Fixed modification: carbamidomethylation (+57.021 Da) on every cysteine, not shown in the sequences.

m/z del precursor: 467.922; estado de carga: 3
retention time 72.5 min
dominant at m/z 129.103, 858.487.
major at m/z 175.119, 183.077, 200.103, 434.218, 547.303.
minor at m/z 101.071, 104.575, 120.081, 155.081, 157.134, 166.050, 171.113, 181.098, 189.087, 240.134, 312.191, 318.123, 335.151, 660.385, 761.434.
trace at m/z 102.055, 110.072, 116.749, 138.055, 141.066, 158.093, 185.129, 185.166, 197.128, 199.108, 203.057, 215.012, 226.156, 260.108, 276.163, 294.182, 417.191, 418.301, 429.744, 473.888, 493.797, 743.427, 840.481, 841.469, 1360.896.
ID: AQSEKPTLIVCR
Conf.: very high
PTMs: only the fixed ones
Calculated mass: 1400.7446 Da
Explained intensity: 58%
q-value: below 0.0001
Organism: Bordetella bronchiseptica
Fragment matches: imm(Q) 101.071, imm(E) 102.055, y1-NH3 158.093, int. PT-CO 171.113, y1 175.119, int. PT-H2O 181.098, b2-NH3 183.077, int. PT 199.108, b2 200.103, int. KP 226.156, int. VC 260.108, int. PTL-H2O 294.182, int. PTL 312.191, y2-NH3 318.123, y2 335.151, y3-NH3 417.191, y7++ 429.744, y3 434.218, y8++ 493.797, y4 547.303, y5 660.385, y6-H2O 743.427, y6 761.434, y7-H2O 840.481, y7 858.487

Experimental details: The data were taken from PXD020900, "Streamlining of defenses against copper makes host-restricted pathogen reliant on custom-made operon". The biological source of the sample is Bordetella bronchiseptica. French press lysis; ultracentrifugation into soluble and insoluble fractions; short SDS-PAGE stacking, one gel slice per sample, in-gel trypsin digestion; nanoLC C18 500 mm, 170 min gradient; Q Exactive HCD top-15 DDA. Conditions of this sample: material: cells; medium: Stainer-Scholte medium. Proteolysis: trypsin. Instrument: Q Exactive.